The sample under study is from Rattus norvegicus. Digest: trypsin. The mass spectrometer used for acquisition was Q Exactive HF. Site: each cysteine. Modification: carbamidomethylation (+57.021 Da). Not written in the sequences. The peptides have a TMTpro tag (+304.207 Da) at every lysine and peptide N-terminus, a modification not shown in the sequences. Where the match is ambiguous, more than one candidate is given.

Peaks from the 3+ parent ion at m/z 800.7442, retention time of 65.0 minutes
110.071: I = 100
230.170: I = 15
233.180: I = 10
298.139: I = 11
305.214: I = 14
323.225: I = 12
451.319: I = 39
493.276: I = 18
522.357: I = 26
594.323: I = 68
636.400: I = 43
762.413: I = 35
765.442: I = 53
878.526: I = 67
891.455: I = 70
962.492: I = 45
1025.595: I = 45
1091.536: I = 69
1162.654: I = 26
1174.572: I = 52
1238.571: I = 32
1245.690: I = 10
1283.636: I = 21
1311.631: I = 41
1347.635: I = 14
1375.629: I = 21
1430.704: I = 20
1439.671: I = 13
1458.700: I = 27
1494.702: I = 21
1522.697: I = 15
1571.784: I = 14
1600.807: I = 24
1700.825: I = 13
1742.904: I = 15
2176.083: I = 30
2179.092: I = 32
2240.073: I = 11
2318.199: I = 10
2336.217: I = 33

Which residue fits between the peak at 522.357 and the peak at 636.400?
Gap 114.043: asparagine (N), residue mass 114.043.

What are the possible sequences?
GMTPAEAEM[+15.9949]HFLENAK - 0.99

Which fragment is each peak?
451.319 [y1], 522.357 [y2], 636.400 [y3], 765.442 [y4], 878.526 [y5], 1025.595 [y6], 1162.654 [y7], 493.276 [b2], 594.323 [b3], 762.413 [b5], 891.455 [b6], 962.492 [b7], 1091.536 [b8], 1238.571 [b9], 1375.629 [b10], 1522.697 [b11], 1245.690 [y8-CH4SO], 1742.904 [y13-CH4SO], 1174.572 [b9-CH4SO], 1311.631 [b10-CH4SO], 1458.700 [b11-CH4SO], 1571.784 [b12-CH4SO], 1700.825 [b13-CH4SO], 1347.635 [a10], 1494.702 [a11], 298.139 [internal-PAE], 110.071 [imm(H)], 305.214 [intact tag]

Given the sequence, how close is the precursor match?
A theoretical m/z of 800.7443 puts the error at -0.1 ppm.

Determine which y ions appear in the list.
y1, y2, y3, y4, y5, y6 and y7.

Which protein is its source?
Erythrocyte membrane protein band 4.1-like 3 (Epb41l3, A6KF70), residues 279 to 294 (shared; other genes: 2).

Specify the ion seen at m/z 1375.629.
The annotation at m/z 1375.629 is b10, which stands for the first 10 residues (GMTPAEAEMH), charge 1+.